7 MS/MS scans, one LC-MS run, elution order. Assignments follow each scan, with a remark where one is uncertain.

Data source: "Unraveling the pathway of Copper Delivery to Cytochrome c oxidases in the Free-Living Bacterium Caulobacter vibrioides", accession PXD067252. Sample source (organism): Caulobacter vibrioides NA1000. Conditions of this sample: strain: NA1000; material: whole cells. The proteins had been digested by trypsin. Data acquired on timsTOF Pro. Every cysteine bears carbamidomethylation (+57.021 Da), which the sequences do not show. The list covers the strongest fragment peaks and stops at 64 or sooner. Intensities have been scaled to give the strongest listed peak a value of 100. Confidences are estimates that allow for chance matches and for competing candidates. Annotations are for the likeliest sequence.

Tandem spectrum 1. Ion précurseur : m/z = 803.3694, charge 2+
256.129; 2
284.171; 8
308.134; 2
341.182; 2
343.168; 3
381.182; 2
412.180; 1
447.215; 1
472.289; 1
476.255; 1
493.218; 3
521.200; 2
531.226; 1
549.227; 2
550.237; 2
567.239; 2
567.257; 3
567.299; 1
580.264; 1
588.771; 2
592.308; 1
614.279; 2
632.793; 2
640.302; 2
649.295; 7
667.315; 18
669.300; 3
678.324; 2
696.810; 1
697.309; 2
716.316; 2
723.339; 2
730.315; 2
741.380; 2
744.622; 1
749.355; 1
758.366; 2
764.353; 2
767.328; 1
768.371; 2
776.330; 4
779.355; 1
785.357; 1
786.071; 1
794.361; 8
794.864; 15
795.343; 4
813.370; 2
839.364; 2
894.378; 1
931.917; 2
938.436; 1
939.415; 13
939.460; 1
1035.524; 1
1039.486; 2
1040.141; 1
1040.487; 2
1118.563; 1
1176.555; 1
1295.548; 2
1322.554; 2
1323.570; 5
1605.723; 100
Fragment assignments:
- y2, 284.171
- y6, 667.315
- y8, 839.364
- y9, 938.436
- y10, 1039.486
- y11, 1176.555
- y11(2+), 588.771
- y13(2+), 696.810
- b6, 567.257
- b10, 939.415
- b14, 1322.554
- b15(2+), 730.315
- y3-NH3, 381.182
- y11-NH3(2+), 580.264
- b5-H2O, 412.180
- b8-H2O, 749.355
- b12-H2O(2+), 567.239
- p-H2O(2+), 794.361
- p-NH3(2+), 794.864
- p, 1605.723
- y13(2+) M+1, 697.309
- y10 M+1, 1040.487
ID: AAAESHTVGDPN[Deamidated]GNHK (70%); or AAAESHTVGDPNGN[Deamidated]HK (30%)
The site of the modification is ambiguous.

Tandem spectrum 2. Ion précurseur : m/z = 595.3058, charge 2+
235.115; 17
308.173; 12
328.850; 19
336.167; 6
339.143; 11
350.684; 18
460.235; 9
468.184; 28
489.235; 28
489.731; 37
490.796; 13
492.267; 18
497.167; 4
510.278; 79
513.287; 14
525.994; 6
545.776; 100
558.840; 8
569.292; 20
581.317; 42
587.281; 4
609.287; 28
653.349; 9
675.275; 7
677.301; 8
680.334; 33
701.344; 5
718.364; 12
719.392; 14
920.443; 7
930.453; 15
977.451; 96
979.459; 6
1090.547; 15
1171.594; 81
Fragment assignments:
- y4, 510.278
- y5, 581.317
- y6, 718.364
- y8, 920.443
- y9, 977.451
- y9(2+), 489.235
- y10, 1090.547
- y10(2+), 545.776
- b6, 609.287
- b7, 680.334
- y4-H2O, 492.267
- y6-NH3, 701.344
- y6-H2O(2+), 350.684
- int. PHT, 336.167
ID: VIGSDHAPHTR (50%); or VLGSDHAPHTR (50%)
I/L variants: identical fragment masses.

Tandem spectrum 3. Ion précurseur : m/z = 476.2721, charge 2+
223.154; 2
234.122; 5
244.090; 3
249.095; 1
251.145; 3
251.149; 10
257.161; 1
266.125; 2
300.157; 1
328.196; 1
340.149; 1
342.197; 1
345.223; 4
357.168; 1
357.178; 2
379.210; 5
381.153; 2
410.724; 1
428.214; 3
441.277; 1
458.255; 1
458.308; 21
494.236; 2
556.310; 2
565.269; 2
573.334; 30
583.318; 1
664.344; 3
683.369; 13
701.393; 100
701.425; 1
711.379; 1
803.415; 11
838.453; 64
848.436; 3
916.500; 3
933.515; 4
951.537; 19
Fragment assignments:
- y3, 345.223
- y4, 458.308
- y5, 573.334
- y6, 701.393
- y7, 838.453
- b2, 251.149
- b3, 379.210
- b4, 494.236
- y2-NH3, 257.161
- y3-NH3, 328.196
- y4-NH3, 441.277
- y5-NH3, 556.310
- y6-H2O(2+), 342.197
- y7-H2O(2+), 410.724
- a2, 223.154
- p, 951.537
- int. QD, 244.090
- int. HQ, 266.125
- int. DLA, 300.157
- int. QDL, 357.178
- int. HQD, 381.153
- int. QDLA, 428.214
ID: LHQDLAVR (99%)

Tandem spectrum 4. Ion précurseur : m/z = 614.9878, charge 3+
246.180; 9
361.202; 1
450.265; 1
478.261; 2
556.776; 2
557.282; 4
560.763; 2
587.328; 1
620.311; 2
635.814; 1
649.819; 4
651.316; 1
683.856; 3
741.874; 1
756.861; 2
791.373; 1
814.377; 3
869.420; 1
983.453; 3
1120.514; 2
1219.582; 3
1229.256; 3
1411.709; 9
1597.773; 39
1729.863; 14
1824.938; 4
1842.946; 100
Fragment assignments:
- y2, 246.180
- y3, 361.202
- y15, 1729.863
- b5, 478.261
- b10(2+), 556.776
- b11(2+), 649.819
- b12, 1411.709
- b13(2+), 741.874
- b14, 1597.773
- b8-NH3, 869.420
- p, 1842.946
ID: ID[Dehydrated]GPLHDRPEWLADVK (25%); or IDGPLHD[Dehydrated]RPEWLADVK (10%)
The site of the modification is ambiguous.

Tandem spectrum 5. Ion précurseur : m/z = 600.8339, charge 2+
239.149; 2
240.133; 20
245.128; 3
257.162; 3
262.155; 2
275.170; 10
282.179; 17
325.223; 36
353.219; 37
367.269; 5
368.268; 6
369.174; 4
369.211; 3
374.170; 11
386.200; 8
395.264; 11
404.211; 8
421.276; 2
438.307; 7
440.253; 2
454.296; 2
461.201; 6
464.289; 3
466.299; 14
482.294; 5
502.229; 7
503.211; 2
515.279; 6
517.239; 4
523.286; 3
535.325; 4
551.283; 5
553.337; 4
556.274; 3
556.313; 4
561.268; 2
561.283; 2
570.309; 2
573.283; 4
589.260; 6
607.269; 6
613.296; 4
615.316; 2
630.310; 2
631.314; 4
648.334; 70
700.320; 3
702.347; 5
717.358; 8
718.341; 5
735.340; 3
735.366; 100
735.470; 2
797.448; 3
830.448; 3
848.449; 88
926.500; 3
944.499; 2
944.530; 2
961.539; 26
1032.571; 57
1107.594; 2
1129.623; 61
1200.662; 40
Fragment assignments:
- y2, 275.170
- y3, 404.211
- y4, 551.283
- y5, 648.334
- y6, 735.366
- y7, 848.449
- y8, 961.539
- y9, 1032.571
- y10, 1129.623
- b3, 240.133
- b4, 353.219
- b5, 466.299
- b6, 553.337
- b8, 797.448
- b9, 926.500
- y2-H2O, 257.162
- y3-H2O, 386.200
- y5-NH3, 631.314
- y6-H2O, 717.358
- y6-NH3, 718.341
- y7-H2O, 830.448
- y8-NH3, 944.499
- y10-H2O(2+), 556.313
- b6-H2O, 535.325
- a4, 325.223
- a5, 438.307
- p, 1200.662
- int. PF, 245.128
- int. PAI, 282.179
- int. PFE, 374.170
- int. PAIL, 395.264
- int. SPFE, 461.201
- int. PAILS, 482.294
- int. PFEQ, 502.229
ID: APAILSPFEQK (99%)

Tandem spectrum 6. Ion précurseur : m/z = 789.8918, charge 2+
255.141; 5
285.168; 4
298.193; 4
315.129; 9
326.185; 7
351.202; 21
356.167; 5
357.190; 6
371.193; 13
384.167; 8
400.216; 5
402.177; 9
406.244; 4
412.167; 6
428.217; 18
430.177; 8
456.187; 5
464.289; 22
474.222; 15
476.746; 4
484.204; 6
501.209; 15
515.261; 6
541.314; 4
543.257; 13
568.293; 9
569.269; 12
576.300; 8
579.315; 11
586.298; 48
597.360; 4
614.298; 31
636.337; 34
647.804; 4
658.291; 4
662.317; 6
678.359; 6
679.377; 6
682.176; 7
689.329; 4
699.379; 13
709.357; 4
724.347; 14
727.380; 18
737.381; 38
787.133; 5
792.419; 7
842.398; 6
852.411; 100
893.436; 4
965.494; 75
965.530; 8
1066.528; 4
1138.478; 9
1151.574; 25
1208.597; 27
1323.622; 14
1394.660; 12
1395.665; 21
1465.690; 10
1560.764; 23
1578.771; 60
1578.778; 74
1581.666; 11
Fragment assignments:
- y3, 351.202
- y4, 464.289
- y5, 579.315
- y6, 636.337
- y7, 737.381
- y8, 852.411
- y9, 965.494
- y10, 1151.574
- y10(2+), 576.300
- y11, 1208.597
- y12, 1323.622
- y12(2+), 662.317
- y13, 1394.660
- y14, 1465.690
- b4, 371.193
- b5, 428.217
- b6, 614.298
- b7, 727.380
- b8, 842.398
- y13-NH3(2+), 689.329
- y14-H2O(2+), 724.347
- b7-H2O, 709.357
- a5, 400.216
- a6, 586.298
- a7, 699.379
- p, 1578.778
- int. AADG, 315.129
- int. GWL, 357.190
ID: LAADGWLDTGDIGFK (99%)

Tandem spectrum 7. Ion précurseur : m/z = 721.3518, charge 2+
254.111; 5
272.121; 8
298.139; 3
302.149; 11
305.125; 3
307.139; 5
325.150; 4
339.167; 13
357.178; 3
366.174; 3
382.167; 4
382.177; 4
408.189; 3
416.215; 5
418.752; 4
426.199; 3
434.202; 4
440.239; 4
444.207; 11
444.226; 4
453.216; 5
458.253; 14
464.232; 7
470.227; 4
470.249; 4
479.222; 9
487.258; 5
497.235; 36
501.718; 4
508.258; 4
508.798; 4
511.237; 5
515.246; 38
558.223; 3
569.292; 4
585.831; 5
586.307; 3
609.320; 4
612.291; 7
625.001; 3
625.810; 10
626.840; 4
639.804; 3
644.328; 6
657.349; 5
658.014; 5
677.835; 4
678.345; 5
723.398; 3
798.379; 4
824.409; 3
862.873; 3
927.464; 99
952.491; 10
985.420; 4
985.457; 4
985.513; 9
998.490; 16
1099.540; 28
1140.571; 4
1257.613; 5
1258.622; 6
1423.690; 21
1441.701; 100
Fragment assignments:
- y2, 302.149
- y3, 458.253
- y4, 644.328
- y6, 927.464
- y6(2+), 464.232
- y7, 998.490
- y8, 1099.540
- y10, 1257.613
- y11(2+), 677.835
- b3, 272.121
- b5, 444.207
- b6, 515.246
- b7, 612.291
- b8, 798.379
- b10, 1140.571
- y3-H2O, 440.239
- b3-H2O, 254.111
- b4-H2O, 325.150
- b5-H2O, 426.199
- b6-H2O, 497.235
- a5, 416.215
- p, 1441.701
- int. PSAT, 357.178
- y10 M+1, 1258.622
ID: SPSATAPWWRPW (99%)